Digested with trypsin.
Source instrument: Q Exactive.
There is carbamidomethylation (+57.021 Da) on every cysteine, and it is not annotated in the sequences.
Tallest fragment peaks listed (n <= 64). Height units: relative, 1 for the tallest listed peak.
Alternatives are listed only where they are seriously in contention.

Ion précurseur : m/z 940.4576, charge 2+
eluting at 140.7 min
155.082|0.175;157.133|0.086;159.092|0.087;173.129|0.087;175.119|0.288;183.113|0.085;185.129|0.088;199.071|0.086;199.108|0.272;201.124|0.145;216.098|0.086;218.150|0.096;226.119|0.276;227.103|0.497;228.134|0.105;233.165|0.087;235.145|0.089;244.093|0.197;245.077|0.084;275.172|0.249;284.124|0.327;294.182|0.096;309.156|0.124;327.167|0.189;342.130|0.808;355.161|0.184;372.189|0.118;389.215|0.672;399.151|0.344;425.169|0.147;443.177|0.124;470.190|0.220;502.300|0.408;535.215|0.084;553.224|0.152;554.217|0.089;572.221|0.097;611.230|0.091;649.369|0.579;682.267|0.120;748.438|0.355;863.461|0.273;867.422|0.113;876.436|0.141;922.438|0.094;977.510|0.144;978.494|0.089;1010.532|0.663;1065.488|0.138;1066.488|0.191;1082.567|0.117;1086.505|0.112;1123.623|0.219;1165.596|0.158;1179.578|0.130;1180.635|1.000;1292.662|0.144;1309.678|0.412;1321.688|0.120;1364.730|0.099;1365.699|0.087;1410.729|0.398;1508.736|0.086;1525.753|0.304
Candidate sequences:
#1 AGPEDTEGLFDVFVNAAK - 0.99
PTMs: none
Elemental formula: C84H126N20O29
Monoisotopic mass: 1878.9000 Da
Precursor error: +0.4 ppm
Intensity explained: 67%
Backbone bonds with an ion: 13 of 17
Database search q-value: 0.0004
Precursor neutral mass: 1878.901 Da
Stretches of unproven order: A1-G2, V14-A16, A17-K18
Ions assigned: 1180.635 is y11+ | 342.130 is internal-PED | 1010.532 is y9+ | 649.369 is y6+ | 227.103 is internal-PE | 1309.678 is y12+ | 502.300 is y5+ | 1410.729 is y13+ | 748.438 is y7+ | 399.151 is internal-GPED | 284.124 is internal-GPE | 1525.753 is y14+ | 226.119 is b3+ | 863.461 is y8+ | 199.108 is internal-PE-CO | 470.190 is b5+ | 1123.623 is y10+ | 327.167 is a4+ | 355.161 is b4+ | 155.082 is internal-GP | 553.224 is b6-H2O+ | 201.124 is y2-NH3+ | 1292.662 is y12-NH3+ | 876.436 is y16++ | 443.177 is internal-PEDT | 682.267 is b7-H2O+ | 867.422 is y16-H2O++ | 572.221 is internal-PEDTE | 218.150 is y2+ | 1508.736 is y14-NH3+ | 245.077 is internal-ED